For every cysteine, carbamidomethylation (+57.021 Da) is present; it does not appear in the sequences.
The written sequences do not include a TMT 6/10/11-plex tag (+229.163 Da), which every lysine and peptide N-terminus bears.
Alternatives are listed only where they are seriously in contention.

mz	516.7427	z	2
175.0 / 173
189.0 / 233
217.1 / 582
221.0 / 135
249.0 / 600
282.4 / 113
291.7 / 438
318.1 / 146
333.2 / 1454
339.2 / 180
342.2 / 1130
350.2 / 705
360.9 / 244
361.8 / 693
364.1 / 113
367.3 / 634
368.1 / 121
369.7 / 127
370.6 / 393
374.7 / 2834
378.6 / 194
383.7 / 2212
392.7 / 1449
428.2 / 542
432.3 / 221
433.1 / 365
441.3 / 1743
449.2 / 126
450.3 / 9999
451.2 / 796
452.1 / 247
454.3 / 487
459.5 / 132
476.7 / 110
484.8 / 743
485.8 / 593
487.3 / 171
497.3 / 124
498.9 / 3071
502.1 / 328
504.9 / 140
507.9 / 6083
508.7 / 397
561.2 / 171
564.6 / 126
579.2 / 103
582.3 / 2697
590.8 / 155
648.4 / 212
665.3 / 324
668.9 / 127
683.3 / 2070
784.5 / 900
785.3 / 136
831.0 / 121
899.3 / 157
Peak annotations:
249.0	y2
350.2	y3
367.3	b1
454.3	b2
582.3	b3
683.3	b4
342.2	b4++
784.5	b5
392.7	b5++
450.3	b6++
648.4	y6-H2O
665.3	b4-H2O
383.7	b5-H2O++
441.3	b6-H2O++
333.2	b4-H2O++ or y3-NH3
507.9	parent-H2O++
785.3	b5 isotope
Possible identities:
- HSQTTDD (99%)
Mass error: -1.4 ppm
Intensity explained: 68%
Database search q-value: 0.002
Protein match: Collagen alpha-1(IV) chain (Col4a1, P02463)
Protein positions: 1451-1457
Species: Mus musculus
Precursor neutral mass: 1031.471 Da
Order not shown by the fragments: none

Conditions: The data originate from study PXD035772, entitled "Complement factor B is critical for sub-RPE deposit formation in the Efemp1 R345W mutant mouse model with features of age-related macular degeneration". The sample was obtained from Mus musculus. The protease here was trypsin. How were the spectra acquired? On Orbitrap Fusion Lumos, using CID. MS2 resolution: low (0.5 m/z tolerance).